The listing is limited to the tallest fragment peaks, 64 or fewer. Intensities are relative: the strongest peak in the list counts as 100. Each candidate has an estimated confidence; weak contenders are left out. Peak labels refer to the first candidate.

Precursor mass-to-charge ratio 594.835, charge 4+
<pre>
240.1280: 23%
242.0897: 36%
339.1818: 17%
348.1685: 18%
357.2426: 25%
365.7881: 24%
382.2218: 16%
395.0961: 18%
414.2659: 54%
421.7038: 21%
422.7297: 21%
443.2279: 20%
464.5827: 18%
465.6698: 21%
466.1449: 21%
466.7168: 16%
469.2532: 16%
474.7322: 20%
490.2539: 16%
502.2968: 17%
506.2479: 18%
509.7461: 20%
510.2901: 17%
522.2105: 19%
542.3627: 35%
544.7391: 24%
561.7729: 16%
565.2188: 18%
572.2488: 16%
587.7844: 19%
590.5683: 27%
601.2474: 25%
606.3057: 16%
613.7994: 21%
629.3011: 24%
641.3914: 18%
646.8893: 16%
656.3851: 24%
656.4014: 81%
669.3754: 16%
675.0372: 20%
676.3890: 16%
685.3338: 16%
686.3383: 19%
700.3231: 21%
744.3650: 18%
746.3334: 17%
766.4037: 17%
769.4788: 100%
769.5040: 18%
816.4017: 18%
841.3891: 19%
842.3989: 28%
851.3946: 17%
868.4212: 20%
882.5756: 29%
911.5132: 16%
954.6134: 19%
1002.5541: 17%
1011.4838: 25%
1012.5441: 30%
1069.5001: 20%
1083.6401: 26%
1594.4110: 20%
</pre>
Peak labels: 414.2659 -> y4 | 542.3627 -> y5 +K | 656.4014 -> y6 +N | 769.5040 -> y7 +L | 882.5756 -> y8 +I | 646.8893 -> y12-17(2+) | 1002.5541 -> y18-18(2+) | 686.3383 -> b7-17 | 590.5683 -> precursor-17(4+)
Peptide call: AIGISNFNHLQVEAILNKPGLK
Certainty: uncertain
Also possible: none close

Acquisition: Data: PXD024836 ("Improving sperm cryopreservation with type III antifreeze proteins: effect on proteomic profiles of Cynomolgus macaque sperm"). Recorded for this sample: organism: Macaca fascicularis; material: sperm. Digested with trypsin. MS/MS acquired on timsTOF Pro.